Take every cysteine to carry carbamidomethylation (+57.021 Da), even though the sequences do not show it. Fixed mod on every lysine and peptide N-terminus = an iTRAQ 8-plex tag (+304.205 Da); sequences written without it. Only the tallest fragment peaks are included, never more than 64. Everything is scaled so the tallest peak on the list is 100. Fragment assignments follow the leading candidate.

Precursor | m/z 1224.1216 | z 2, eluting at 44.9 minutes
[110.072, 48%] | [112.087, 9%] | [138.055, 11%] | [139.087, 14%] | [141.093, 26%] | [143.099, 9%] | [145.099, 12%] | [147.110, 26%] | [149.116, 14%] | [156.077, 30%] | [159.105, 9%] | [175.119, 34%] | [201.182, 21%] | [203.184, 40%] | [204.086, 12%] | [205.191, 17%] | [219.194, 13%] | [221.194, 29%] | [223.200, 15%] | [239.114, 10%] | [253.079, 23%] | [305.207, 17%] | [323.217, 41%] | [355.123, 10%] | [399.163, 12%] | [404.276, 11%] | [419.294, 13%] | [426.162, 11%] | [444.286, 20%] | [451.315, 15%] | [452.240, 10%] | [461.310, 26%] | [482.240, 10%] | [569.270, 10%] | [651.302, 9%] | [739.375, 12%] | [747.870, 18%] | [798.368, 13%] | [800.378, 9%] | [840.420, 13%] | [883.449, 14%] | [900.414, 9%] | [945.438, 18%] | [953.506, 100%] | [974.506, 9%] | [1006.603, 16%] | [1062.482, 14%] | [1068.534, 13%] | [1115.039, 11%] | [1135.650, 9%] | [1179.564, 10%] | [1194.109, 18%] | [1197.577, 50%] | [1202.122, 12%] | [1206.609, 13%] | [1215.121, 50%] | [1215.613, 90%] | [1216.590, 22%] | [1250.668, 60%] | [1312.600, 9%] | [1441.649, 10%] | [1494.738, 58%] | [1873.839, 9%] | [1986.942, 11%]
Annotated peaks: 175.119 = y1+, 482.240 = y4+, 569.270 = y5+, 739.375 = y7+, 840.420 = y8+, 953.506 = y9+, 1068.534 = y10+, 1197.577 = y11+, 1312.600 = y12+, 1441.649 = y13+, 1873.839 = y17+, 1986.942 = y18+, 461.310 = b1+, 1006.603 = b6+, 1135.650 = b7+, 1250.668 = b8+, 1494.738 = b10+, 747.870 = b10++, 883.449 = b13++, 1179.564 = y11-H2O+, 900.414 = y16-NH3++, 974.506 = b15-H2O++, 1215.121 = parent-H2O++, 1215.613 = parent-NH3++, 112.087 = Imm-R-NH3
Possible identities:
#1 RIGVFEEDEDLTGLSYSGR [0.99]
Chemical formula: C99[13C]7H167N28[15N]O37; Calculated monoisotopic mass: 2446.2283 Da; Precursor error: +0.1 ppm; Precursor neutral mass: 2446.229 Da; Residues the ladder does not order: G3-E6, Y16-G18

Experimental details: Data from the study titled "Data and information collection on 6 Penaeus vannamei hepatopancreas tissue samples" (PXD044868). Origin (species): Penaeus vannamei. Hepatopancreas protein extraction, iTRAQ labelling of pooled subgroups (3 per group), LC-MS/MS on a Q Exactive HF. Conditions of this sample: material: hepatopancreas; treatment: white spot syndrome virus infection; time: 12 h post infection. Proteolytic enzyme: trypsin. Instrument | Q Exactive HF.